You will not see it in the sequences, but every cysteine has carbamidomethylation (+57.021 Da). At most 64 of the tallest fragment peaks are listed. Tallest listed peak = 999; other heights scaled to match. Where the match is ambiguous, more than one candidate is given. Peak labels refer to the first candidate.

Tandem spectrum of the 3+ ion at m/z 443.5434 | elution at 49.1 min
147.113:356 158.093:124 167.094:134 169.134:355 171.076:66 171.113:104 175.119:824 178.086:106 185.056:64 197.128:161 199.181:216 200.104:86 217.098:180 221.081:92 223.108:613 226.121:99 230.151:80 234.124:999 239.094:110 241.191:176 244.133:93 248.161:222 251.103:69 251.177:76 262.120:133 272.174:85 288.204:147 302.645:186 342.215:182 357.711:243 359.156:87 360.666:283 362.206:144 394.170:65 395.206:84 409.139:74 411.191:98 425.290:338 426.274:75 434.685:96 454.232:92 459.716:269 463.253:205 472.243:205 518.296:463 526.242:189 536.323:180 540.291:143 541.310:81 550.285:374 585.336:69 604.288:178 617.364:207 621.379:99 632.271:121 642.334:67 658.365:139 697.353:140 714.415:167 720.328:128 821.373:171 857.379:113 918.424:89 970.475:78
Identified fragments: 147.113 [y1], 248.161 [y2], 362.206 [y3], 463.253 [y4], 550.285 [y5], 697.353 [y6], 857.379 [y7], 970.475 [y8], 359.156 [b3], 472.243 [b4], 632.271 [b5], 230.151 [y2-H2O], 171.076 [b3-H2O^2], 454.232 [b4-H2O]
Best match: N(deam)DKICFSTNTK
Certainty: 98%
Modifications: deamidation on N1
Mass error: +0.4 ppm
Bonds covered: 8 of 10
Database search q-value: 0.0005

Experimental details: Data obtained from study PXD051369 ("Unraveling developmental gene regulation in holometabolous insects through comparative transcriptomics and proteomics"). The sample comes from Bombyx mori. Sample details: material: whole animal; time: egg, freshly laid (white); stage: egg. The enzyme used for digestion was trypsin. Which instrument and fragmentation? Orbitrap Exploris 480 and HCD.